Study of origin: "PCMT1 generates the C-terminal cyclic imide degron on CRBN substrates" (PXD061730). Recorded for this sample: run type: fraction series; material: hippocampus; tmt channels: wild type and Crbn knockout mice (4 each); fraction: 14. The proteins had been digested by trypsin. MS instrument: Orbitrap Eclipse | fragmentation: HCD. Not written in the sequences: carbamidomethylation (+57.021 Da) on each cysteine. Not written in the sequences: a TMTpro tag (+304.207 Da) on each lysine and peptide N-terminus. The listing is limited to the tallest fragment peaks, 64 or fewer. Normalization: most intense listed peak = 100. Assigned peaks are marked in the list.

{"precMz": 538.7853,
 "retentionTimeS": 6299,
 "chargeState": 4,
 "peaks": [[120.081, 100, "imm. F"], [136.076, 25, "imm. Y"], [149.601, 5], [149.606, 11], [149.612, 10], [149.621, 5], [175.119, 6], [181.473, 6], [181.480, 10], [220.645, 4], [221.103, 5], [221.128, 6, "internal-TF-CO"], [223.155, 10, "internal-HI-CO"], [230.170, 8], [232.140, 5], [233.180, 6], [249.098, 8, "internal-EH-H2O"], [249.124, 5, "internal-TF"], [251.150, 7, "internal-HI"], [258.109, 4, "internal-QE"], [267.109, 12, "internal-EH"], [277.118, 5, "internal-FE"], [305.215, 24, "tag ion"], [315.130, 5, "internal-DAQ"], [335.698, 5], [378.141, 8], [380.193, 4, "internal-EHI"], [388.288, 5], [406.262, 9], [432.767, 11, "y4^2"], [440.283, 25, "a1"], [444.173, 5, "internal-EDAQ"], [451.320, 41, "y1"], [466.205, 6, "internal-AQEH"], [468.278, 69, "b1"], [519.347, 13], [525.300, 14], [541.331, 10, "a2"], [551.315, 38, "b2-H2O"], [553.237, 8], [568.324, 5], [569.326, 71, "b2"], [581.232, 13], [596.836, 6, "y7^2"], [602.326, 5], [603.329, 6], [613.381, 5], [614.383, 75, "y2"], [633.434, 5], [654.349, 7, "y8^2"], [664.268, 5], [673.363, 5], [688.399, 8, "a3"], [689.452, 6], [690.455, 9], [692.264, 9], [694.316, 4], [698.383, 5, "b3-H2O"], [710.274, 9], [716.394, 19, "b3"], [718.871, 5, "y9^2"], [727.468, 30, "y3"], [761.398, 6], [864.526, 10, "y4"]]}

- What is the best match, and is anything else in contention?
  YTFEDAQEHIYK 99%

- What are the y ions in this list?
  y1, y2, y3, y4, y7, y8 and y9.

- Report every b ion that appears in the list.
  b1, b2 and b3.

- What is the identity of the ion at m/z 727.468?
  Ion y3 is the peak at m/z 727.468: the last 3 residues (IYK), charge 1+.